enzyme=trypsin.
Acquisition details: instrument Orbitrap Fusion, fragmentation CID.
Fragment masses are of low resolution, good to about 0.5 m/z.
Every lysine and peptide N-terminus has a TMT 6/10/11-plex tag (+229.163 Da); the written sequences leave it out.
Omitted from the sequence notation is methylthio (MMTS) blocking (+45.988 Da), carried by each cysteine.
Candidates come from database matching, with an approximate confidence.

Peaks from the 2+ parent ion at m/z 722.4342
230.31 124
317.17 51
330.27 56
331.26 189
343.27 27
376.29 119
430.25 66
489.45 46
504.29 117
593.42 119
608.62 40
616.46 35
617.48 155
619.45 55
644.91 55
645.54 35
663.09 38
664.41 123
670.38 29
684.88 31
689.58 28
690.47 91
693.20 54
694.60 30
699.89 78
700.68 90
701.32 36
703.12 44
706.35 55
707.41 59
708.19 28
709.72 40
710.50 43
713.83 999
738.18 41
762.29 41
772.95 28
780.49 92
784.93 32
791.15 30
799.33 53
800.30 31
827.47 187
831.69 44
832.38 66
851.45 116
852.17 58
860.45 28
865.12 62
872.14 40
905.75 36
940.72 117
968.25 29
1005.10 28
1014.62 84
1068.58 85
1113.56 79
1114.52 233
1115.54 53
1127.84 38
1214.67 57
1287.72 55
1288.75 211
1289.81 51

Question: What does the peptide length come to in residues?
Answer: Number of residues: 8.

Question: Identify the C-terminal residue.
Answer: Residue: lysine (K).

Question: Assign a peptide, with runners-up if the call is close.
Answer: SLYAYIQK
ID confidence: 0.99

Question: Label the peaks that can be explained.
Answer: prec-18^2 = 713.83, b5 = 827.47, y3 = 617.48, b4 = 664.41, y1 = 376.29, b3 = 593.42, b6 = 940.72, y2 = 504.29, y5 = 851.45, y4 = 780.49, b7 = 1068.58, y6 = 1014.62, b2 = 430.25, b1 = 317.17